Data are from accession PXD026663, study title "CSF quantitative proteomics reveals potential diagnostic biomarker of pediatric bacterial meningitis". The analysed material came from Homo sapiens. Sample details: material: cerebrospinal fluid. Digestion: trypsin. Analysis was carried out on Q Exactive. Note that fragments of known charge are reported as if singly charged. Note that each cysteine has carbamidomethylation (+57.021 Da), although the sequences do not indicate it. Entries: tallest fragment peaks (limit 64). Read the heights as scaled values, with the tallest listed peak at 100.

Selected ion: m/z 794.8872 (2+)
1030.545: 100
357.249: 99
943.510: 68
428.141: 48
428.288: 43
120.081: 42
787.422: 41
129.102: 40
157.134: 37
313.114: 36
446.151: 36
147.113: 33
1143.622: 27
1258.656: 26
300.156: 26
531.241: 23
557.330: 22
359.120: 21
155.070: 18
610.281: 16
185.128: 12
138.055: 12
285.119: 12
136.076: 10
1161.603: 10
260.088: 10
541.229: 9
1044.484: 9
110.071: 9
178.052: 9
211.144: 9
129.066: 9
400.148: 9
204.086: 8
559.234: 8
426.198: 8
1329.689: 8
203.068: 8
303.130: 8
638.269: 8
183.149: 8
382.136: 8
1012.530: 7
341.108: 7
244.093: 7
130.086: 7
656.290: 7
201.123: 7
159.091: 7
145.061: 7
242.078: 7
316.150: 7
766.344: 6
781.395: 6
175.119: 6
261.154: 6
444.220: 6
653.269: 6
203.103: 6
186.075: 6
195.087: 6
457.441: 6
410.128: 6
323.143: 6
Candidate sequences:
* NESDLIEKDLNDAL - fairly confident, 85%
PTMs: none
Elemental formula: C66H109N17O28
Calculated mass: 1587.7628 Da
Mass error: -1.9 ppm
Intensity explained: 34%
Bond coverage: 5 of 13
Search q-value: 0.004
Neutral mass: 1587.760 Da
Stretches of unproven order: N1-E2, I6-D9, L10-L14
Ions assigned: 1030.55 is y9; 1143.62 is y10; 1258.66 is y11; 244.09 is b2; 446.15 is b4; 559.23 is b5; 1044.48 is b9; 185.13 is y2-H2O; 300.16 is y3-H2O; 1012.53 is y9-H2O; 313.11 is b3-H2O; 428.14 is b4-H2O; 541.23 is b5-H2O; 303.13 is a3; 531.24 is a5; 316.15 is int SDL